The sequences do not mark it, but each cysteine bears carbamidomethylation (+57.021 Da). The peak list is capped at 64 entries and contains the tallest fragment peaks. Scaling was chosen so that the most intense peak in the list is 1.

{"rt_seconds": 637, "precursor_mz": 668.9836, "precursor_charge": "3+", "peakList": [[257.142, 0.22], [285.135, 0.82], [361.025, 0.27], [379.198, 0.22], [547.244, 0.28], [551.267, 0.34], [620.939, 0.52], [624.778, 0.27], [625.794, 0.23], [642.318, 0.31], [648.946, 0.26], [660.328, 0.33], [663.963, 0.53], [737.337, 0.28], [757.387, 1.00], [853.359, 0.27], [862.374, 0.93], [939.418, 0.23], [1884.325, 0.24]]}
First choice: LNHHPVQM(+15.99)QM(+15.99)PIGAEDR
Estimated confidence: 0.90
Mods: oxidation on M8 and oxidation on M10 | Theoretical neutral mass: 2003.9306 Da | Intensity explained: 36% | Bonds covered: 4 of 16 | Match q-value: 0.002 | Organism: Myxococcus xanthus | Neutral mass: 2003.929 Da | Order not shown by the fragments: L1-Q9, G13-R17
Identified fragments:
379.198: y7²⁺
547.244: y5
551.267: b9²⁺
624.778: b10²⁺
642.318: y6-H2O
660.328: y6
757.387: y7

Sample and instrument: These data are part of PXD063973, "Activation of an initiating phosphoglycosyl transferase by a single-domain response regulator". The sample material stems from Myxococcus xanthus DK 1622. Proteins were cut into peptides with trypsin. Instrument: Orbitrap Exploris 480, HCD.